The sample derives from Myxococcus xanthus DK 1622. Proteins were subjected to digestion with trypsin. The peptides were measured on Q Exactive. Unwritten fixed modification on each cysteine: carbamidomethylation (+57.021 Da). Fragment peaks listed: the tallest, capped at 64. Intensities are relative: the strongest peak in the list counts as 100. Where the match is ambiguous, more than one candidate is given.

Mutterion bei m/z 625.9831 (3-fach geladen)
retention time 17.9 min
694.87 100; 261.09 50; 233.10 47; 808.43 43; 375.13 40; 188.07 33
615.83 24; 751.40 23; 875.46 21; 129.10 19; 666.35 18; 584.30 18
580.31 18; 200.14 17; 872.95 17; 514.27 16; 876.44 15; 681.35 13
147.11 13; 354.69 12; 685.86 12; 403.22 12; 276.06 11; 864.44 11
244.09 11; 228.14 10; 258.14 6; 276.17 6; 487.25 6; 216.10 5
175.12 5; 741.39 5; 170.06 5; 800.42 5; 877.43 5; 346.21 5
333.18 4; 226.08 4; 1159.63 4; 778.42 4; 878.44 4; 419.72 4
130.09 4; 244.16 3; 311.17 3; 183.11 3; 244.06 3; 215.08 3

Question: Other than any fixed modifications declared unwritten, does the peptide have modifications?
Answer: No modifications to list.

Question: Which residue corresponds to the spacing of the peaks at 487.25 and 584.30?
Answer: The two peaks differ by 97.05; this matches proline (P), residue mass 97.05.

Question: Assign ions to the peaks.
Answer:
y1-H2O	129.10
y1-NH3	130.09
y1	147.11
int NL-CO	200.14
int EN-CO	216.10
int EN-H2O	226.08
int NL	228.14
a2	233.10
int EN	244.09
y2-H2O	258.14
b2	261.09
y3	333.18
b3	375.13
y5	487.25
y12++	580.31
y6	584.30
y13++	615.83
y14++	666.35
y7	681.35
y15-H2O++	685.86
y15++	694.87
y16++	751.40
y8	778.42
y17++	808.43
y18-NH3++	864.44
y18++	872.95
y9	875.46
y12	1159.63

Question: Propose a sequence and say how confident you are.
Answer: MENLGTAGARPPPPPGGEK
How sure: high

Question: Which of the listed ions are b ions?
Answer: b2 and b3.

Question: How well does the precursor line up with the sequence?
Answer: The theoretical m/z is 625.9842, which gives an error of -1.8 ppm.

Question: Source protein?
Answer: Cell shape determination protein CcmA (MXAN_7475, Q1CVJ5), residues 131 to 149.

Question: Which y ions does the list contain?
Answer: y1, y3, y5, y6, y7, y8, y9, y12, y13, y14, y15, y16, y17 and y18.